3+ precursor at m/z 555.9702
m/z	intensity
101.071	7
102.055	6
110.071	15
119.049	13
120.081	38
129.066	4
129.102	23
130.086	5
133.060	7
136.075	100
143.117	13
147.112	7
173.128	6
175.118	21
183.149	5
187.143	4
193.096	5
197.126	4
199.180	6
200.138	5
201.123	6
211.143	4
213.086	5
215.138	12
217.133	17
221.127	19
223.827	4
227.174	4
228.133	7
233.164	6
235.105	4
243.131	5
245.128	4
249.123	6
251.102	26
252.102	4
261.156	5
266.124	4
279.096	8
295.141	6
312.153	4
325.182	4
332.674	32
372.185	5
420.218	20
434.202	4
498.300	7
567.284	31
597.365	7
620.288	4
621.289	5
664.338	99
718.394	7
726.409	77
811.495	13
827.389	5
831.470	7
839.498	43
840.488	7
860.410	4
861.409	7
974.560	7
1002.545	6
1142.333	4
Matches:
1. RLEVVELYPFSSAR | 99%
Mods: none
Intensity explained: 65%
Bonds covered: 8 of 13
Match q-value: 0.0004
From protein: Calcium-transporting ATPase PAT1 (patA, P54678)
Location: 472-485
Species: Dictyostelium discoideum
Precursor neutral mass: 1664.889 Da
Stretches of unproven order: R1-V4, S11-A13
Assigned peaks:
101.071	7	?
102.055	6	Imm-E
110.071	15	?
119.049	13	?
120.081	38	Imm-F
129.066	4	?
129.102	23	?
130.086	5	?
133.060	7	?
136.075	100	Imm-Y
143.117	13	?
147.112	7	?
173.128	6	?
175.118	21	y1
183.149	5	?
187.143	4	?
193.096	5	?
197.126	4	?
199.180	6	?
200.138	5	?
201.123	6	?
211.143	4	?
213.086	5	?
215.138	12	internal LE-CO
217.133	17	internal PF-CO
221.127	19	?
223.827	4	?
227.174	4	?
228.133	7	?
233.164	6	?
235.105	4	internal FS
243.131	5	internal LE
245.128	4	internal PF
249.123	6	?
251.102	26	?
252.102	4	?
261.156	5	?
266.124	4	?
279.096	8	?
295.141	6	?
312.153	4	?
325.182	4	?
332.674	32	y6++
372.185	5	?
420.218	20	y4
434.202	4	?
498.300	7	b4
567.284	31	y5
597.365	7	b5
620.288	4	?
621.289	5	?
664.338	99	y6
718.394	7	?
726.409	77	b6
811.495	13	a7
827.389	5	y7
831.470	7	?
839.498	43	b7
840.488	7	?
860.410	4	?
861.409	7	?
974.560	7	a8
1002.545	6	b8
1142.333	4	?

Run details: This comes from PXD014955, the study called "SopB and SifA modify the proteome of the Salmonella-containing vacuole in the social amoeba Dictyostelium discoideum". The study covers Dictyostelium discoideum and Salmonella enterica subsp. enterica serovar Typhimurium str. 14028S. Digestion enzyme: trypsin. Mass spectrometer: Q Exactive. Fragmentation method: HCD.